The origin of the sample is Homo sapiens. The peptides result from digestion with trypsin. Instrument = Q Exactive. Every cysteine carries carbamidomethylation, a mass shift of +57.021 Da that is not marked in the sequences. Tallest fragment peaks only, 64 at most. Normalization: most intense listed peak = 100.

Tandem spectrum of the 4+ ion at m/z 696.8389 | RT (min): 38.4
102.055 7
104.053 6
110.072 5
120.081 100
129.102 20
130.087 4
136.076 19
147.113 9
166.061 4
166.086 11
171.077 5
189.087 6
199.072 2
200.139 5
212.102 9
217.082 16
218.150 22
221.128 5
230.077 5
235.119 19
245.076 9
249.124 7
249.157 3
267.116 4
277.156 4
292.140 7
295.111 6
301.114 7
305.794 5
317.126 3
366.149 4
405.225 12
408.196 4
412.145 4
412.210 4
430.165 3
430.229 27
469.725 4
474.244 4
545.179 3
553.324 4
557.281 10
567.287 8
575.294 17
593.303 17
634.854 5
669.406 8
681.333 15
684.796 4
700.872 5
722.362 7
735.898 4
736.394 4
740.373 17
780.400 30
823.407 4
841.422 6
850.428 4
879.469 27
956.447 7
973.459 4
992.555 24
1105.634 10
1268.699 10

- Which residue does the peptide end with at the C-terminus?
  K, lysine.

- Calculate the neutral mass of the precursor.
  With 1.00728 as the proton mass, (m/z − 1.00728) × 4 = 2783.326 Da.

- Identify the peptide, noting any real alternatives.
  1. PHGISTFTDEDNAMYLLVVNHPDAK (near certain)

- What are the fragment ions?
  120.081: imm F, 780.400: y7, 879.469: y8, 430.229: y4, 992.555: y9, 218.150: y2, 129.102: y1-18, 136.076: imm Y, 235.119: b2, 593.303: b6, 740.373: b7, 575.294: b6-18, 217.082: internal TD, 681.333: y6, 405.225: b4, 1105.634: y10, 1268.699: y11, 245.076: internal DE, 147.113: y1, 567.287: y5, 102.055: imm E, 292.140: b3, 301.114: internal DNA, 249.124: internal TF, 956.447: b9, 722.362: b7-18, 189.087: internal ST, 295.111: internal MY, 104.053: imm M, 841.422: b8, 634.854: y11^2+, 230.077: internal DN, 221.128: internal TF-28, 110.072: imm H, 171.077: internal ST-18, 200.139: y2-18, 130.087: y1-17, 823.407: b8-18, 412.210: b8-18^2+, 553.324: y10^2+, 408.196: internal MYL, 850.428: y15^2+, 684.796: b13-17^2+, 267.116: internal MY-28, 277.156: internal YL, 736.394: y13^2+ M+1, 469.725: b9-18^2+, 735.898: y13^2+, 366.149: internal AMY, 474.244: b5-18, 317.126: internal NAM, 249.157: internal YL-28, 199.072: internal TD-18